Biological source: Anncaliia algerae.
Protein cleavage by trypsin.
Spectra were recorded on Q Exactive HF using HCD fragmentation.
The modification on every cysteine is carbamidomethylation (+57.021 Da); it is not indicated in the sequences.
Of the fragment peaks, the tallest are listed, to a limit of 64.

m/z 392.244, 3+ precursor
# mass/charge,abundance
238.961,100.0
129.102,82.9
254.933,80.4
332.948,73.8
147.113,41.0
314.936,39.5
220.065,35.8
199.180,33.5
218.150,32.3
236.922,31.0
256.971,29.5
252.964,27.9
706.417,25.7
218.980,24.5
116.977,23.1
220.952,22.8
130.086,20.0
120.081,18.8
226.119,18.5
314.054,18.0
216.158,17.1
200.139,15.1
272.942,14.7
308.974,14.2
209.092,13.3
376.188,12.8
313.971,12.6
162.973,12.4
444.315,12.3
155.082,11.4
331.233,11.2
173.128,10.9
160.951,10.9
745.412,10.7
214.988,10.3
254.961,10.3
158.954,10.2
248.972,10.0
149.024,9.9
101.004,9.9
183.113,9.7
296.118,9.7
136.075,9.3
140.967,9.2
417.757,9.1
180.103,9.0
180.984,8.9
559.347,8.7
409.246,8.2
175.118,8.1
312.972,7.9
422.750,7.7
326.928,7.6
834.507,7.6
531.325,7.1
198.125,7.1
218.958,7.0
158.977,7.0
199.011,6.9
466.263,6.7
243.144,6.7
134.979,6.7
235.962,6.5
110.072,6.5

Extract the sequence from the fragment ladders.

Converting the precursor at m/z 392.244 (3+) to neutral mass gives 1173.710 Da.

With water plus a proton (19.018) as the starting point, the y ladder from the C-terminus reads:
y1 147.113: +128.095 = K
y2 218.150: +71.037 = A
y3 331.233: +113.083 = L/I
y4 444.315: +113.082 = L/I
y5 559.347: +115.032 = D
y6 706.417: +147.070 = F
y7 834.507: +128.090 = K
Final y -> MH+: 340.21 = a gap, left open

The steps fix {340.21}KFDLLAK, where a mass stands for residues that they leave open. L = Leu or Ile.

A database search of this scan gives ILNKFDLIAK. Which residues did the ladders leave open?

The gap of 340.21 is ILN, calculated 340.211.
Total: 1173.712 Da calculated, 1173.710 Da from the precursor.

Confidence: very high, 99%
Peak assignments:
Imm-F 120.081
y1-H2O 129.102
y1-NH3 130.086
y1 147.113
a2 199.180
y2-H2O 200.139
y2 218.150
y3 331.233
int. FDL 376.188
y7-NH3++ 409.246
y7++ 417.757
b7++ 422.750
y4 444.315
y8-NH3++ 466.263
y9++ 531.325
y5 559.347
y6 706.417
y7 834.507